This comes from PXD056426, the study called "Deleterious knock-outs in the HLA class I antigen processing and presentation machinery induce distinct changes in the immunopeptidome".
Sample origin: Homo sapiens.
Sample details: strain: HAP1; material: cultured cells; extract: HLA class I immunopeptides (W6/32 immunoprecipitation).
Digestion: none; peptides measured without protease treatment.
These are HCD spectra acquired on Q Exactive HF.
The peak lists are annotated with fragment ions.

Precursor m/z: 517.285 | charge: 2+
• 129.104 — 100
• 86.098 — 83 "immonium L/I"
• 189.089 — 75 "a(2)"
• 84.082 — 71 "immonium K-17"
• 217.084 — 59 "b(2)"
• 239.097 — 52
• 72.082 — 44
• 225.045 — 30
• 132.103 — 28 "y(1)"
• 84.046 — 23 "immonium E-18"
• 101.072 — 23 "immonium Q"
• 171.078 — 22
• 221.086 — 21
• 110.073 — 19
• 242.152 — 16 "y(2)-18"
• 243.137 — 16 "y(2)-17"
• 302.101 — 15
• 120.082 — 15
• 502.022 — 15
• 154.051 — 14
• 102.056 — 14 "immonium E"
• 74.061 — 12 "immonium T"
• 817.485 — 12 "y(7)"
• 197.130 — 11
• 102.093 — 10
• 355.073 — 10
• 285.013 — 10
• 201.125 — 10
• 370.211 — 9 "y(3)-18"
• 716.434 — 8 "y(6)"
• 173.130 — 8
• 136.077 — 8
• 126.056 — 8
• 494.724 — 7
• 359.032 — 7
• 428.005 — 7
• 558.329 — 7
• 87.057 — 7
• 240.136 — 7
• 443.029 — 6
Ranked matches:
#1 SETSKLQQL	0.85
#2 another sequence or form	0.15
Calculated monoisotopic mass: 1032.5451 Da
Cleavages seen: 3 of 8
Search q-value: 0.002
Neutral mass: 1032.555 Da